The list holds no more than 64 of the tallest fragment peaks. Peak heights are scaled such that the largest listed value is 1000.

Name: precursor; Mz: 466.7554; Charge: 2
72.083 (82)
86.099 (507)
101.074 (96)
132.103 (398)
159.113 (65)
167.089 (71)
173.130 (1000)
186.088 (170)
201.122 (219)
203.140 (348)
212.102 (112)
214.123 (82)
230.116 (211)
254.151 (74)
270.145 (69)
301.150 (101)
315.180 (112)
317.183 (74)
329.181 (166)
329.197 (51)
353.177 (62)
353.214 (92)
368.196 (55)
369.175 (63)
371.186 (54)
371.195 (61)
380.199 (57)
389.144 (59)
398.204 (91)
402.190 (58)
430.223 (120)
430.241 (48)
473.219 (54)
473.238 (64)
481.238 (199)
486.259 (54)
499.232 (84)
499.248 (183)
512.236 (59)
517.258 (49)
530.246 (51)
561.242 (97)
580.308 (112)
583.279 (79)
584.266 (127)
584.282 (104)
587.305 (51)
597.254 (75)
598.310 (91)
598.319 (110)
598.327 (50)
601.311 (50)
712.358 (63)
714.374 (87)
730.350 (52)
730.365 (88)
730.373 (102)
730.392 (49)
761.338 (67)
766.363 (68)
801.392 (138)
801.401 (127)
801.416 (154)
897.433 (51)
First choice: SIQTSVNAL
Confidence: 99%
Also possible: none
Molecular formula: C39H69N11O15 | Monoisotopic mass: 931.4975 Da | Precursor mass error: -1.3 ppm | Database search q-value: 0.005 | Taxon: Homo sapiens | Precursor neutral mass: 931.496 Da | Stretches of unproven order: S1-I2
Peak annotations: 72.08 = imm(V); 86.10 = imm(L/I); 132.10 = y1; 173.13 = a2; 186.09 = internal NA; 201.12 = b2; 203.14 = y2; 301.15 = internal SVN; 317.18 = y3; 329.18 = b3; 430.22 = b4; 486.26 = y5-NH3; 499.25 = b5-H2O; 517.26 = b5; 587.31 = y6-NH3; 598.32 = b6-H2O; 712.36 = b7-H2O; 714.37 = y7-H2O; 730.37 = b7; 801.42 = b8

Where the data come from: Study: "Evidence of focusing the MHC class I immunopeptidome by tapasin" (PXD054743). The sample was obtained from Homo sapiens. No enzymatic digestion preceded the measurement of these peptides. The peptides were measured on TripleTOF 5600.